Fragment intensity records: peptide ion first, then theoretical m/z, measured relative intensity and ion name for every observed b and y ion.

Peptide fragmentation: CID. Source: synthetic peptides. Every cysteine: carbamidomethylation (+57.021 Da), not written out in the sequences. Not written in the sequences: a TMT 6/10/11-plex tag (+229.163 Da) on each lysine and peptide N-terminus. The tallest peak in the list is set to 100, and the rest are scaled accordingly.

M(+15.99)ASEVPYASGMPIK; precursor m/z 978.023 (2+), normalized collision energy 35
376.276 22 y1
377.206 9 b1
448.243 3 b2
489.360 2 y2
535.275 5 b3
548.307 1 y8²⁺
586.413 56 y3
596.833 2 y9²⁺
646.368 4 y10²⁺
664.317 26 b4
717.453 8 y4
763.386 59 b5
774.474 12 y5
789.924 4 y13²⁺
860.439 4 b6
861.507 19 y6
932.544 15 y7
1023.502 4 b7
1094.539 6 b8
1095.607 8 y8
1181.571 5 b9
1192.660 100 y9
1238.592 3 b10
1291.728 17 y10
1369.633 16 b11
1420.771 4 y11
1507.803 3 y12
1578.840 4 y13
1579.770 11 b13

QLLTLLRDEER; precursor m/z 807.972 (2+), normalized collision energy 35
304.162 89 y2
358.229 22 b1
433.204 100 y3
471.313 11 b2
548.231 28 y4
572.820 6 y9²⁺
584.397 17 b3
591.874 6 b8²⁺
656.395 22 b9²⁺
685.445 17 b4
720.917 78 b10²⁺
798.529 6 b5
817.416 6 y6
911.613 17 b6
1031.548 6 y8
1067.714 17 b7
1144.632 17 y9
1182.741 72 b8
1311.783 44 b9
1440.826 22 b10

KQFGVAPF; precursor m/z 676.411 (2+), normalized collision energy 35
263.139 12 y2
334.176 3 y3
460.292 17 b4²⁺
509.826 49 b5²⁺
545.345 100 b6²⁺
587.428 3 b1
593.871 5 b7²⁺
715.487 2 b2
862.555 2 b3
919.577 2 b4
1018.645 14 b5
1089.682 32 b6